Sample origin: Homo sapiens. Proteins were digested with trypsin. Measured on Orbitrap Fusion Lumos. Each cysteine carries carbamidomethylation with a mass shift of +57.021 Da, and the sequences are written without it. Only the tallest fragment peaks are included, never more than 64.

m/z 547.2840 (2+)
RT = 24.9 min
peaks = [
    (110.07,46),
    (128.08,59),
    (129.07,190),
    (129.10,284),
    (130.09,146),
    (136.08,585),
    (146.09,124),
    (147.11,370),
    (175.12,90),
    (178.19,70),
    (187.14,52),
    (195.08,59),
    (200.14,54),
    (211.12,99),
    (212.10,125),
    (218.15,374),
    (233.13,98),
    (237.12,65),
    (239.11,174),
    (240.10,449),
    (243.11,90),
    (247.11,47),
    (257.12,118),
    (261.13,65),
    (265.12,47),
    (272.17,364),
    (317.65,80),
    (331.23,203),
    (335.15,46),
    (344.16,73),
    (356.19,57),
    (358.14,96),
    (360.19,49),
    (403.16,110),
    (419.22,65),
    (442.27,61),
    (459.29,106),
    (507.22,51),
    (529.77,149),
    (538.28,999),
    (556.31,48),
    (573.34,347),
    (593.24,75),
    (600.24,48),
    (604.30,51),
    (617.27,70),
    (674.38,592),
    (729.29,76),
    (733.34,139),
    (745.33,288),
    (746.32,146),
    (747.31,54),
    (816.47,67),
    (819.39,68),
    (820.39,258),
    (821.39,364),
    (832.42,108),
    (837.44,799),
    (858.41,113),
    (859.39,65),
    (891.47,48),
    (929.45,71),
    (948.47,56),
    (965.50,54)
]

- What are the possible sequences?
  QQYTNQLAK
Reliability: 0.99

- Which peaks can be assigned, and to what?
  {"y1-H2O": 129.10, "y1-NH3": 130.09, "imm. Y": 136.08, "y1": 147.11, "y2-H2O": 200.14, "y2": 218.15, "internal-YT-CO": 237.12, "b2-H2O": 239.11, "b2-NH3": 240.10, "internal-NQ": 243.11, "internal-YT-H2O": 247.11, "b2": 257.12, "internal-YT": 265.12, "y3": 331.23, "internal-TNQ": 344.16, "internal-NQL": 356.19, "b3-NH3": 403.16, "y4-NH3": 442.27, "y4": 459.29, "parent-H2O^2": 538.28, "y5-NH3": 556.31, "y5": 573.34, "b5-H2O": 617.27, "y6": 674.38, "b6-H2O": 745.33, "b6-NH3": 746.32, "y7": 837.44, "b7-H2O": 858.41, "b7-NH3": 859.39, "b8-H2O": 929.45, "y8-NH3": 948.47, "y8": 965.50}

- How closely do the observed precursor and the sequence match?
  Referenced to the computed m/z of 547.2855, the error is -2.7 ppm.